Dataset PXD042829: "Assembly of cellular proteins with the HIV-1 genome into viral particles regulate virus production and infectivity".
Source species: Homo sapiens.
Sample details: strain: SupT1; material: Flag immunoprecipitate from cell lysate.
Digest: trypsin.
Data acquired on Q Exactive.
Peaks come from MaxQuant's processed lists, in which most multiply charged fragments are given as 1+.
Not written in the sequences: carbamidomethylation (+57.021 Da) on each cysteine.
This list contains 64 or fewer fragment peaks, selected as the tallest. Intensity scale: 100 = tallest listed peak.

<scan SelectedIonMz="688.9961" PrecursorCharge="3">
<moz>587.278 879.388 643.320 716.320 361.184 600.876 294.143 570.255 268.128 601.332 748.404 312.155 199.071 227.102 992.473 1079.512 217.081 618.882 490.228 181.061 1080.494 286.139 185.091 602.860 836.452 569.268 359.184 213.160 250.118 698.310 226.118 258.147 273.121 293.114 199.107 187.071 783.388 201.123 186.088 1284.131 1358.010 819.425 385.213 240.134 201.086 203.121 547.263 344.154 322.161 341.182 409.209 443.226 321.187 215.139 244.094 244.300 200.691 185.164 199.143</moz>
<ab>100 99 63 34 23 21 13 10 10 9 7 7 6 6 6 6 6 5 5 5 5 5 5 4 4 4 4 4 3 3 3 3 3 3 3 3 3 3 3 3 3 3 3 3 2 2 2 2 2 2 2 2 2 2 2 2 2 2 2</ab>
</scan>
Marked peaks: internal-PS (185.091), internal-AN (186.088), internal-EG (187.071), b2-H2O (199.071), internal-EP-CO (199.107), internal-SL (201.123), b2 (217.081), internal-EP (227.102), internal-VSA-H2O (240.134), internal-VSA (258.147), internal-PST-H2O (268.128), internal-SAN (273.121), internal-PST (286.139), internal-YE (293.114), y5^2 (294.143), b3-H2O (312.155), y3-NH3 (344.154), y3 (361.184), b4-H2O (409.209), y4 (490.228), y5-H2O (569.268), y5-NH3 (570.255), y5 (587.278), y6-H2O (698.310), y6 (716.320), b8-H2O (783.388), y7 (879.388), y8 (992.473), y9 (1079.512)
Possible sequences:
1. ESLPSTVSANSLYEPEGER (confidence 90%)
Modified residues: none
Monoisotopic mass: 2063.9647 Da
Bonds covered: 8 of 18
Organism: Homo sapiens